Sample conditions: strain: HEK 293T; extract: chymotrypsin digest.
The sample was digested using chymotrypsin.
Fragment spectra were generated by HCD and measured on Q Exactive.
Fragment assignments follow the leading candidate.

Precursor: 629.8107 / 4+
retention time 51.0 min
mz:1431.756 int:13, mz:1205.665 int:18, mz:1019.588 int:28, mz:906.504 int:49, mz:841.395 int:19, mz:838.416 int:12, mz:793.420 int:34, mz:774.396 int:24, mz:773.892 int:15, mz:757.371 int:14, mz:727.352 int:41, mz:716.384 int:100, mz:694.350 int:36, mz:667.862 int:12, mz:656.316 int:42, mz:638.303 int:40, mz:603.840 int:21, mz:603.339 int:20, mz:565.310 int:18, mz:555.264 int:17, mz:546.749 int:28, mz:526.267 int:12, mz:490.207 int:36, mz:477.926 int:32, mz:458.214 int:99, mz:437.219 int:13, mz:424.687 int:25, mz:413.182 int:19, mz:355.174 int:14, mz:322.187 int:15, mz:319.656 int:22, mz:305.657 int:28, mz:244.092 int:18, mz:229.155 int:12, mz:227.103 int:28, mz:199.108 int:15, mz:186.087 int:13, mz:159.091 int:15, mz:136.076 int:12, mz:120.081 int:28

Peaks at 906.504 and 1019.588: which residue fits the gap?
The gap comes to 113.084. The residue that fits is leucine or isoleucine (L/I), residue mass 113.084.

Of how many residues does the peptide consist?
20 amino acid residues.

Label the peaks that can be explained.
120.081 F immonium
159.091 W immonium
186.087 internal AN
199.108 internal PT
227.103 internal PE
244.092 internal NE
319.656 b5-H2O 2+
322.187 y2
355.174 b6-H2O 2+
413.182 internal PEW
437.219 y3
458.214 b3
477.926 y11 3+
526.267 internal PEWI
555.264 b4
565.310 y4
603.339 y9 2+
603.840 y9 2+ 13C
638.303 b5-H2O
656.316 b5
667.862 y10 2+
694.350 y5
716.384 y11 2+
727.352 b6
773.892 y12 2+
774.396 y12 2+ 13C
793.420 y6
838.416 y13 2+
841.395 b7
906.504 y7
1019.588 y8
1205.665 y9
1431.756 y11

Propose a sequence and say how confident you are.
RWDPTANEDPEWILVEKDRF
Confidence in the match: high